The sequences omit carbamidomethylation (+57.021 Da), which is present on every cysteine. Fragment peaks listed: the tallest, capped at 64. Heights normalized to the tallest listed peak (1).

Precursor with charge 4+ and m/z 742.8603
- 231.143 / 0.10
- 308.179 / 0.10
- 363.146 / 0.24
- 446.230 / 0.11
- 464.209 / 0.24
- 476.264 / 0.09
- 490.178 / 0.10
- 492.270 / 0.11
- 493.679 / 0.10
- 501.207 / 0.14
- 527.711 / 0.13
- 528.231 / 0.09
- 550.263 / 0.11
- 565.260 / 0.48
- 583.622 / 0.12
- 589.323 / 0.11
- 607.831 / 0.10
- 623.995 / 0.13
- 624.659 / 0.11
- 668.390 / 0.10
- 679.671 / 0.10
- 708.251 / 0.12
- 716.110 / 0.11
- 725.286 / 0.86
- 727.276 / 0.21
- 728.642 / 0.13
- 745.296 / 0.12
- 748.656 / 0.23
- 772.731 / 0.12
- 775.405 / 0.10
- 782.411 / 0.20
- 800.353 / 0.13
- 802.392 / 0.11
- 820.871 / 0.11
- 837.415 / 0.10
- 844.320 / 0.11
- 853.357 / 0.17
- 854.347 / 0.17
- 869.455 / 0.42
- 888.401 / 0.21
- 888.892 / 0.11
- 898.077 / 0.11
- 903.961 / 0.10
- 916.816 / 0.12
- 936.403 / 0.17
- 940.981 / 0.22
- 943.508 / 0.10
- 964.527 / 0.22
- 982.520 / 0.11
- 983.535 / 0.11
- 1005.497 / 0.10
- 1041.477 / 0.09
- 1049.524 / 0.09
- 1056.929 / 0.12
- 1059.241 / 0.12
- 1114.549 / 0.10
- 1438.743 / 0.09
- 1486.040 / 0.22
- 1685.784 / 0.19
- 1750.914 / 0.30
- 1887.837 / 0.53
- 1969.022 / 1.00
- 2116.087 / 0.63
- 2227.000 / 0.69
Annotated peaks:
y4 464.209
y5 +T 565.260
y6 +C 725.286
y6++ 363.146
y7 +Q 853.357
y16 1887.837
b7 782.411
b8 +S 869.455
b9 +L 982.520
b13 1438.743
b16 +KPS 1750.914
b18 +FA 1969.022
b19 +F 2116.087
y6-NH3 708.251
y9-NH3++ 527.711
y18-H2O++ 1041.477
b9-H2O 964.527
b11-H2O++ 589.323
b14-NH3++ 775.405
b17-NH3++ 940.981
b19-H2O++ 1049.524
int. PSFAF 550.263
Likeliest peptide: AVHLFVDSLVNQDKPSFAFQCTDSSR, probability 0.90
Modified residues: only the fixed ones; Formula: C130H198N36O42S; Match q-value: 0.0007; Species: Mus musculus; Measured neutral mass: 2967.412 Da

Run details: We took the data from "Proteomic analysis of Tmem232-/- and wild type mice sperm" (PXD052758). Sampled organism(s): Mus musculus. Sperm lysed in 8 M urea with protease inhibitors, sonicated, BCA-quantified, trypsin-digested, TMT-labelled; UPLC coupled to timsTOF Pro; MaxQuant search against UniProt mouse. Conditions of this sample: material: sperm from caudal epididymis; time: 8 weeks old; multiplexed genotypes: Tmem232 knockout and wild type. For digestion, trypsin was used. The experiment used timsTOF Pro as its mass spectrometer. The software merged each recognised isotope cluster into one peak at charge 1.